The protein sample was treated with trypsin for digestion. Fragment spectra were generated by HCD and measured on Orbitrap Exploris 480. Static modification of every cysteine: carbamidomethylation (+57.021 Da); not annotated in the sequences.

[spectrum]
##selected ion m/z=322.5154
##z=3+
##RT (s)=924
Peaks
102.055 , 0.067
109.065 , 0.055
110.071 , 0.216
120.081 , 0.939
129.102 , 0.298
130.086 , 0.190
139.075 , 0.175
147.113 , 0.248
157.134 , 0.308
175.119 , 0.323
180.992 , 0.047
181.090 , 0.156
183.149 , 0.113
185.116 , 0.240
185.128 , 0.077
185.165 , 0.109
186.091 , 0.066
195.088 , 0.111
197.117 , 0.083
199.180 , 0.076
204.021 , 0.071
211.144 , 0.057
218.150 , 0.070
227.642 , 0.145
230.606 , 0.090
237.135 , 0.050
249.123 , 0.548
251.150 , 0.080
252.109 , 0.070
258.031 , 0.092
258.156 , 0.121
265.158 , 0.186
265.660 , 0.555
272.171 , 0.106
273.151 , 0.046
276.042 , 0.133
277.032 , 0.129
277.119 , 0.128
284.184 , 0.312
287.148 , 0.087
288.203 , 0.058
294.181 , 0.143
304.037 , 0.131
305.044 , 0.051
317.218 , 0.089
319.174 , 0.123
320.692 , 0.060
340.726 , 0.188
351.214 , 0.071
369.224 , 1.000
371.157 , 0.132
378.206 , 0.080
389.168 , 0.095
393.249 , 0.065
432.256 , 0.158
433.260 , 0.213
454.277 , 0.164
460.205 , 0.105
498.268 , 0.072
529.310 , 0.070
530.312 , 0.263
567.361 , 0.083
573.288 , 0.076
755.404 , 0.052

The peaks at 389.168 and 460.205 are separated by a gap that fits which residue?
Difference 71.037, in line with alanine (A) (residue mass 71.037).

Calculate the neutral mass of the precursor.
(m/z − 1.00728) × 3 = 964.524 Da.

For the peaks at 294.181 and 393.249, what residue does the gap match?
The observed gap, 99.068, agrees with the residue mass of valine (V), 99.068.

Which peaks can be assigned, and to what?
H immonium: 110.071
F immonium: 120.081
y1-H2O: 129.102
y1-NH3: 130.086
y1: 147.113
b3^2: 195.088
b4^2: 230.606
b2: 252.109
b5^2: 287.148
y2: 294.181
b3-H2O: 371.157
b3: 389.168
y3: 393.249
b4: 460.205
b5: 573.288

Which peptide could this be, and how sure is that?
{"HNHALVFK": "99%"}

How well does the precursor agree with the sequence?
Compared with the calculated m/z (322.5154), the error amounts to +0.1 ppm.